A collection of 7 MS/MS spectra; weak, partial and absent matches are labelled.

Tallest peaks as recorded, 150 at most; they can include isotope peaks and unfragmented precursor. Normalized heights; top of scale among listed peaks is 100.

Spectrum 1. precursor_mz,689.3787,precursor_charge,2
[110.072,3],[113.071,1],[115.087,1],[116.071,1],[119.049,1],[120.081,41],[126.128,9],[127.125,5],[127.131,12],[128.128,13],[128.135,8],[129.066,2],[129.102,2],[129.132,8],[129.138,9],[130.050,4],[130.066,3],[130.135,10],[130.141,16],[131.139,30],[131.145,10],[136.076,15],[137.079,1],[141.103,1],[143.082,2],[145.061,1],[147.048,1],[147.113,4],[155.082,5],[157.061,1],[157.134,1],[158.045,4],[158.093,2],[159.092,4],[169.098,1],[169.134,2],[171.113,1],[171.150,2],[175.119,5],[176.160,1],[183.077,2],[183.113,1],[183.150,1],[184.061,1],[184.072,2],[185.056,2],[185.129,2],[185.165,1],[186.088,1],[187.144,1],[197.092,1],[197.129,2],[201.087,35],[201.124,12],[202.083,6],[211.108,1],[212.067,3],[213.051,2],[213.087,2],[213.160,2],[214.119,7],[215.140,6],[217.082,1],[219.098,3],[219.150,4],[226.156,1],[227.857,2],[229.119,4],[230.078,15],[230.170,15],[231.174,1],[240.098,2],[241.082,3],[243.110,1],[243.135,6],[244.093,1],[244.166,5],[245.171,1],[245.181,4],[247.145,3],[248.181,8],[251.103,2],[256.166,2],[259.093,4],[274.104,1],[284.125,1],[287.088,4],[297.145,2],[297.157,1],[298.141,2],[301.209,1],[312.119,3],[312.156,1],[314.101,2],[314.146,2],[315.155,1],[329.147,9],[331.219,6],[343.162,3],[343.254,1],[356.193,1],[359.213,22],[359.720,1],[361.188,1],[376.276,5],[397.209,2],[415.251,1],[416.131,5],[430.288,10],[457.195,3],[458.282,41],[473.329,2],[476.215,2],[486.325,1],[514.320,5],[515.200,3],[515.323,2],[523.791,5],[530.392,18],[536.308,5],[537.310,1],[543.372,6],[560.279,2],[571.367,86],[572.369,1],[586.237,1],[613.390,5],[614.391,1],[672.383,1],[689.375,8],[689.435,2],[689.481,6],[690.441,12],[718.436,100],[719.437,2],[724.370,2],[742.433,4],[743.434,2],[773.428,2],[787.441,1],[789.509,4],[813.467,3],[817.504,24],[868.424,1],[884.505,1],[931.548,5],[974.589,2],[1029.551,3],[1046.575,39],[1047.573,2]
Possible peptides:
- [TMT6plex]-EVLFVNDLEA (highly likely)
Elemental formula: C60[13C]4H101N12[15N]O20
Theoretical neutral mass: 1376.7390 Da
Error: +2.8 ppm
Matched intensity: 72%
Bonds covered: 8 of 9
Ions assigned: b4 718.436 | b3 571.367 | Imm-F 120.081 | b2 458.282 | b7 1046.575 | y2-18 201.087 | reporter 131.139 | b5 817.504 | b1 359.213 | reporter 130.141 | cleaved tag 230.170 | internal-ND 230.078 | reporter 128.128 | reporter 127.131 | internal-DL-28 201.124 | a4 690.441 | a2 430.288 | reporter 131.145 | reporter 130.135 | reporter 126.128 | reporter 129.138 | internal-VND 329.147 | parent^2+ 689.375 | reporter 128.135 | reporter 129.132 | internal-VN 214.119 | a3 543.372 | internal-LE-28 215.140 | a1 331.219 | internal-ND-28 202.083 | internal-LE 243.135 | reporter 127.125 | b6 931.548 | internal-DL 229.119 | internal-FV-28 219.150 | a5 789.509 | internal-FV 247.145 | b7-17 1029.551 | y2 219.098 | internal-NDL 343.162 | internal-FVND 476.215 | b4 13C 719.437 | internal-VL 213.160 | b7 13C 1047.573 | internal-VL-28 185.165 | cleaved tag 13C 231.174 | b3 13C 572.369 | internal-FVN 361.188

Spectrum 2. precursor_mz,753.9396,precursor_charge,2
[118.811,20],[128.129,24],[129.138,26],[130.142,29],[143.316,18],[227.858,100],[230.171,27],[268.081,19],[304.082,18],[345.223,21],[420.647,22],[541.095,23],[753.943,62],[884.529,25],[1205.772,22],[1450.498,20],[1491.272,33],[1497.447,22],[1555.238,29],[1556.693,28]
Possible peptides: no peptide assigned

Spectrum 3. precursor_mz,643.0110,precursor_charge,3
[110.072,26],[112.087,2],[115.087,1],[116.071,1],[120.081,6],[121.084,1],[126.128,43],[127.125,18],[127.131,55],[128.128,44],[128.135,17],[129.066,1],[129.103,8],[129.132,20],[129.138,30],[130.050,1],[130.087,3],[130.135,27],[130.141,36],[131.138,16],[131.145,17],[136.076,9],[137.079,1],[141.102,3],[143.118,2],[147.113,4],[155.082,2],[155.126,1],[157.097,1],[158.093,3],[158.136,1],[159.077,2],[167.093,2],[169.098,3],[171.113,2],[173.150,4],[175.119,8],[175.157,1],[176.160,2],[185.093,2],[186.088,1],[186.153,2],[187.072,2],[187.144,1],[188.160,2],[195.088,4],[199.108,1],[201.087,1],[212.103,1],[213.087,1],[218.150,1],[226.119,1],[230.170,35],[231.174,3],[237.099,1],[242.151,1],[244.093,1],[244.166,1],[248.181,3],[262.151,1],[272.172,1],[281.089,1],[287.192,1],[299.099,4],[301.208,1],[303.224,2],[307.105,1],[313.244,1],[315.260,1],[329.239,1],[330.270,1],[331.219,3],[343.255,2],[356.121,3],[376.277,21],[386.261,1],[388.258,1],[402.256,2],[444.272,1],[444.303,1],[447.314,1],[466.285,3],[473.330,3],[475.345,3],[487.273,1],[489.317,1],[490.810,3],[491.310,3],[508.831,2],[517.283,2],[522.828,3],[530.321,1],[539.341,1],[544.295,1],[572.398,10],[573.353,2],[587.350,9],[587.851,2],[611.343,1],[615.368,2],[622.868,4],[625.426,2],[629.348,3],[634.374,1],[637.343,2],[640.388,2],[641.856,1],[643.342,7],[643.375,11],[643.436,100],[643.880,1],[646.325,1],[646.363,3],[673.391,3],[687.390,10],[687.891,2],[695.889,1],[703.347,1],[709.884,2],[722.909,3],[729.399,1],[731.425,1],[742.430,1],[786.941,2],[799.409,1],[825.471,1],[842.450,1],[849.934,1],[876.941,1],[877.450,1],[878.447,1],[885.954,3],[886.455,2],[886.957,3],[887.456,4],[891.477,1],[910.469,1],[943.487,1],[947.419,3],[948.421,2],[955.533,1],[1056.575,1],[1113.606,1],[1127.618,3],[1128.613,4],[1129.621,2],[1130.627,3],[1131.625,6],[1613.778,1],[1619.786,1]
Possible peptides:
- [TMT6plex]-TGEEGEDIK[TMT6plex]FTSR (less likely)
Ions assigned: reporter 127.131 | reporter 128.128 | reporter 126.128 | reporter 130.141 | cleaved tag 230.170 | reporter 129.138 | reporter 130.135 | reporter 129.132 | reporter 127.125 | reporter 128.135 | reporter 131.145 | reporter 131.138 | y1 175.119 | Imm-F 120.081 | b7 947.419 | b1 331.219 | y6^2+ 490.810 | y6^2+ 13C 491.310 | y1-17 158.093 | cleaved tag 13C 231.174 | b7 13C 948.421 | Imm-R-17 112.087 | a1 303.224 | b3 517.283 | b5 703.347 | Imm-F 13C 121.084 | b4 646.325 | y2 262.151

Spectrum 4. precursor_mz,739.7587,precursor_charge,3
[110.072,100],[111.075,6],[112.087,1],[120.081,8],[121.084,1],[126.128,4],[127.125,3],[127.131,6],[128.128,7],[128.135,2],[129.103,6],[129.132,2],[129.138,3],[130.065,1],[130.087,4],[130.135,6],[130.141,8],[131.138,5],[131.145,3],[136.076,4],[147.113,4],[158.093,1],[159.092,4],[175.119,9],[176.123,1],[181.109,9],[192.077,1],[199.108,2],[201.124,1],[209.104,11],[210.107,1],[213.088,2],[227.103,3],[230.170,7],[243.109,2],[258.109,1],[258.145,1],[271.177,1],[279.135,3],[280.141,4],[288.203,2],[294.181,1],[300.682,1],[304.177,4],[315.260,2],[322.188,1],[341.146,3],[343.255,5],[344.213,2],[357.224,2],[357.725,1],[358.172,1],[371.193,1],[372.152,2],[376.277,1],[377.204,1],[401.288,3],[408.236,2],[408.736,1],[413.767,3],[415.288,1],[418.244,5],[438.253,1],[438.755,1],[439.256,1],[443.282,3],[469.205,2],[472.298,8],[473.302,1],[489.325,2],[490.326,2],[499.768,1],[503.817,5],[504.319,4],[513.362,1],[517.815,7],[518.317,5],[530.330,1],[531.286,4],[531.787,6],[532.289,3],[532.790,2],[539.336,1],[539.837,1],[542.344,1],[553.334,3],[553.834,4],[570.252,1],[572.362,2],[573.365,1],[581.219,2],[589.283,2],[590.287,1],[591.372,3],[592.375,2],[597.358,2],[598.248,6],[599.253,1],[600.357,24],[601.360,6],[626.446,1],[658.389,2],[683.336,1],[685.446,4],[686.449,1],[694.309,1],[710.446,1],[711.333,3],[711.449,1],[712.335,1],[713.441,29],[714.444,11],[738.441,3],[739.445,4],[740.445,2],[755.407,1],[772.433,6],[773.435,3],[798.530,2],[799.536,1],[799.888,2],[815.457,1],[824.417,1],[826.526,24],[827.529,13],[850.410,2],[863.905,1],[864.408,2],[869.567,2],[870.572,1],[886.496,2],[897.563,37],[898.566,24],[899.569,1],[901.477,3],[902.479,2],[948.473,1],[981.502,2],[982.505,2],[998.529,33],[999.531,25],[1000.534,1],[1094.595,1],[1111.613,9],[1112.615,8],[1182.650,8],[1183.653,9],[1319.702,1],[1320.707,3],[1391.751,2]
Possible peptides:
- [TMT6plex]-LEQLLAHALPENQEIIR isolated at M+1 (highly likely)
Elemental formula: C96[13C]4H167N26[15N]O29
Theoretical neutral mass: 2215.2528 Da
Matched intensity: 80%
Bonds covered: 16 of 16
Ions assigned: Imm-H 110.072 | b6 897.563 | y8 998.529 | b4 713.441 | y8 13C 999.531 | b5 826.526 | b3 600.357 | b6 13C 898.566 | b5 13C 827.529 | b4 13C 714.444 | internal-AH 209.104 | y1 175.119 | y10 13C 1183.653 | y9 1111.613 | internal-AH-28 181.109 | y10 1182.650 | y9 13C 1112.615 | b2 472.298 | reporter 130.141 | reporter 128.128 | b7^2+ 517.815 | cleaved tag 230.170 | reporter 130.135 | reporter 127.131 | y6 772.433 | b3 13C 601.360 | Imm-H 13C 111.075 | internal-PENQE 598.248 | reporter 131.138 | b7^2+ 13C 518.317 | b1 343.255 | a4 685.446 | internal-AHA 280.141 | b8^2+ 13C 553.834 | reporter 126.128 | internal-PE 227.103 | y11 13C 1320.707 | b8^2+ 553.334 | internal-PENQEI 711.333 | y7 901.477 | reporter 131.145 | reporter 127.125 | y6 13C 773.435 | internal-PEN 341.146 | y3 401.288 | reporter 129.138 | a5 798.530 | a3 572.362 | a6 869.567 | internal-PENQ 469.205 | reporter 129.132 | internal-ENQ 372.152 | y8-17 13C 982.505 | a1 315.260 | y7 13C 902.479 | internal-PE-28 199.108 | reporter 128.135 | y8-17 981.502 | internal-NQ 243.109 | y2 288.203 | y5 658.389 | y8 13C2 1000.534 | a4 13C 686.449 | internal-PENQE 13C 599.253 | y8^2+ 499.768 | y11 1319.702 | internal-PENQEI 13C 712.335 | internal-AH 13C 210.107 | b2 13C 473.302 | y1-17 158.093 | y2-17 271.177 | internal-LAH 322.188 | b6 13C2 899.569 | internal-EQ 258.109 | y6-17 755.407 | a5 13C 799.536 | a3 13C 573.365 | y9-17 1094.595 | internal-EQL 371.193 | a6 13C 870.572 | y4 530.330 | Imm-R-17 112.087 | y1 13C 176.123

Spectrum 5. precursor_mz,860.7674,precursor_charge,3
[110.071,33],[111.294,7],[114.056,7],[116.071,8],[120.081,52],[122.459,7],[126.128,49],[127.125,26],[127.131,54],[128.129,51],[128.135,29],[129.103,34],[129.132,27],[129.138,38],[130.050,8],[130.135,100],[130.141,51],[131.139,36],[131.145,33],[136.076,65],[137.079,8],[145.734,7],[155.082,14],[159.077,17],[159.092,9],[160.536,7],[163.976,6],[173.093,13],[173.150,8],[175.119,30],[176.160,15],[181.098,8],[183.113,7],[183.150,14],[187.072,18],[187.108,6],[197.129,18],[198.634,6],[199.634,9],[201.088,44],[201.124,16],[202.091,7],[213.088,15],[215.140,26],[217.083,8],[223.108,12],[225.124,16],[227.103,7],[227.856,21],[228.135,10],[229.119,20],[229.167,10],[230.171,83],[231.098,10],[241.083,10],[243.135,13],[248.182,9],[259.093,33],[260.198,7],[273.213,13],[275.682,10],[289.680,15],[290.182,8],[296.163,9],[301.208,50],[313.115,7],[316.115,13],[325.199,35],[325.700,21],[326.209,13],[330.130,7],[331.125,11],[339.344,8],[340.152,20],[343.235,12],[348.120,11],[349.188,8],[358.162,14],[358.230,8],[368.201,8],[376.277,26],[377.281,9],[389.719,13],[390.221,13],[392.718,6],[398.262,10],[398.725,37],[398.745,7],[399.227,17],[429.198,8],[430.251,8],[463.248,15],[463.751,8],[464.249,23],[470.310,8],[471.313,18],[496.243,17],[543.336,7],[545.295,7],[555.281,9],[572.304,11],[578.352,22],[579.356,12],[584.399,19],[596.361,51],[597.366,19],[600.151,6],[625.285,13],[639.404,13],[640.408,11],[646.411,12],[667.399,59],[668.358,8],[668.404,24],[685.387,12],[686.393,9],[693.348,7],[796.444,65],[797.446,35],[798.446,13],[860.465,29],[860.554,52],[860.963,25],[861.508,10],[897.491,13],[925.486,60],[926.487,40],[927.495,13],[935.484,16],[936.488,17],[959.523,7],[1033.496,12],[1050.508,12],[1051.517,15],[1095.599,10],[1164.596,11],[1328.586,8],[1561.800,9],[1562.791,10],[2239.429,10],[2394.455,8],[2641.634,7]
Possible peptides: no peptide assigned

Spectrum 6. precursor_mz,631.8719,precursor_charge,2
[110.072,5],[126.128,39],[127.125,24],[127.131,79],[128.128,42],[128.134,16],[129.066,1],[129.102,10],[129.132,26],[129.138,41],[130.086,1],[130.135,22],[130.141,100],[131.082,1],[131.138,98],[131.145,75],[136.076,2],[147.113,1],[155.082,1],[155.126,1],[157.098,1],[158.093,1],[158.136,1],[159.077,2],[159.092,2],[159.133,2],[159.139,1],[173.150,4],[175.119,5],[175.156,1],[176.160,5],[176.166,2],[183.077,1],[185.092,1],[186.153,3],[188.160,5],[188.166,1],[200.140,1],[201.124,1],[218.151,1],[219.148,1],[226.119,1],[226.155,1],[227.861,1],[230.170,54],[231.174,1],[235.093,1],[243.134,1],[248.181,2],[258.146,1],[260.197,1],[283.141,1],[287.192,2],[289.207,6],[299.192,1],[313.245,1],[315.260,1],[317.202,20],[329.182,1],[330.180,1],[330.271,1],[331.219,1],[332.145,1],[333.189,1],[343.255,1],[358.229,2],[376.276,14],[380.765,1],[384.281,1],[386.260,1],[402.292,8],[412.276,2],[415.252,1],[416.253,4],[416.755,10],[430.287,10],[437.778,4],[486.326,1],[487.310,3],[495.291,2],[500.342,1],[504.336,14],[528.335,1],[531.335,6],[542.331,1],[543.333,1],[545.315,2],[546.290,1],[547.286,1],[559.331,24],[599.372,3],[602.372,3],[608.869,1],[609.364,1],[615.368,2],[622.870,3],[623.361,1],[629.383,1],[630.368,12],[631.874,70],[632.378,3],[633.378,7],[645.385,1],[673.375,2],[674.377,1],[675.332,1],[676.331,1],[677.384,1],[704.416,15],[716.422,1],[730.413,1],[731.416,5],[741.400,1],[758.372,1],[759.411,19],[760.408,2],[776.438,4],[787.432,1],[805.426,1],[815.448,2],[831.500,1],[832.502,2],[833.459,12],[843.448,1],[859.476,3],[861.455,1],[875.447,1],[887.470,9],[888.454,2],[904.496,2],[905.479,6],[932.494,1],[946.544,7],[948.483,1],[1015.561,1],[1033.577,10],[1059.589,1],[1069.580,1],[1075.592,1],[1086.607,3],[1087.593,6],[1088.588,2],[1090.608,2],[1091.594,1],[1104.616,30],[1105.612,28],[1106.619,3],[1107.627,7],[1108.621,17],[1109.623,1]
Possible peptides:
- [TMT6plex]-SIEAEQK[TMT6plex] (about even)
Ions assigned: reporter 130.141 | reporter 131.138 | reporter 127.131 | reporter 131.145 | parent^2+ 631.874 | cleaved tag 230.170 | reporter 128.128 | reporter 129.138 | reporter 126.128 | reporter 129.132 | b3 559.331 | reporter 127.125 | reporter 130.135 | b1 317.202 | b5 759.411 | reporter 128.134 | y4 704.416 | y2 504.336 | y1 376.276 | y5 833.459 | b2 430.287 | b6 887.470 | a2 402.292 | y6 946.544 | a1 289.207 | a3 531.335 | a5 731.416 | a6 859.476 | parent-18^2+ 622.870 | y2-17 487.310 | parent^2+ 13C 632.378 | y3-18 615.368 | b5 13C 760.408 | y5-18 815.448 | b2-18 412.276 | y2-18 486.326 | parent-17^2+ 623.361 | cleaved tag 13C 231.174 | b5-18 741.400

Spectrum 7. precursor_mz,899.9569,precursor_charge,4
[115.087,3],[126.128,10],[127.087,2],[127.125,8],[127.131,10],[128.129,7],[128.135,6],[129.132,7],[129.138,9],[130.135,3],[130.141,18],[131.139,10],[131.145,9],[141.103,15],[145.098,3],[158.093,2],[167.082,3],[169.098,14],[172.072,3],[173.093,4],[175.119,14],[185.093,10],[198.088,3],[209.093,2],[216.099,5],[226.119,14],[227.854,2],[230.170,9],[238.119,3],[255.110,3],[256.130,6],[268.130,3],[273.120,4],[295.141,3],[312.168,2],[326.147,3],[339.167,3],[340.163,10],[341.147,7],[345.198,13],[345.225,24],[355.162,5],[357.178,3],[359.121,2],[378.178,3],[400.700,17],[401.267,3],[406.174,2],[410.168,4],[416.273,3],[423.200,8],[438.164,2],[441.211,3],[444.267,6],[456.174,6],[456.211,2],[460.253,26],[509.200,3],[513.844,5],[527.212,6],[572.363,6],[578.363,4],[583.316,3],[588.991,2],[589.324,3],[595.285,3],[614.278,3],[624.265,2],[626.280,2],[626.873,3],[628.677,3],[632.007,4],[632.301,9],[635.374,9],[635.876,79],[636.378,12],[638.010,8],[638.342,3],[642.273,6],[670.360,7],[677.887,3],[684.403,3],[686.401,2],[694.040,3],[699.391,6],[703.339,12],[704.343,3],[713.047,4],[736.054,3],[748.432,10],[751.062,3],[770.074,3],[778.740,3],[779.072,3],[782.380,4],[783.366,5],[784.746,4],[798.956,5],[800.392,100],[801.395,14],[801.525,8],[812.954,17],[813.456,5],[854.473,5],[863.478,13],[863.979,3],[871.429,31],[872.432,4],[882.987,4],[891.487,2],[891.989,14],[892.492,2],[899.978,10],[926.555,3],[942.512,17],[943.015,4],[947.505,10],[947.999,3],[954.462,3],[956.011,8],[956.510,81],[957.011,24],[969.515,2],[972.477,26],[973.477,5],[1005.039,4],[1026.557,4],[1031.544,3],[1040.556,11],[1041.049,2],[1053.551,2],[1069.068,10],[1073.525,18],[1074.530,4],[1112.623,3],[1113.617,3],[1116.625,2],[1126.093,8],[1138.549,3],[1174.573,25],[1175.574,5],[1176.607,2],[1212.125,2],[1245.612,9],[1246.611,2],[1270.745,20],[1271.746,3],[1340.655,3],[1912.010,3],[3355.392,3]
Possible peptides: not identified

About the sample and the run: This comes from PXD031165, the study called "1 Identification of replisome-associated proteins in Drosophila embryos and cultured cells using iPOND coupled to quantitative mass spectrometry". The sample was sourced from Drosophila melanogaster. The protease here was trypsin. Fragmentation = HCD.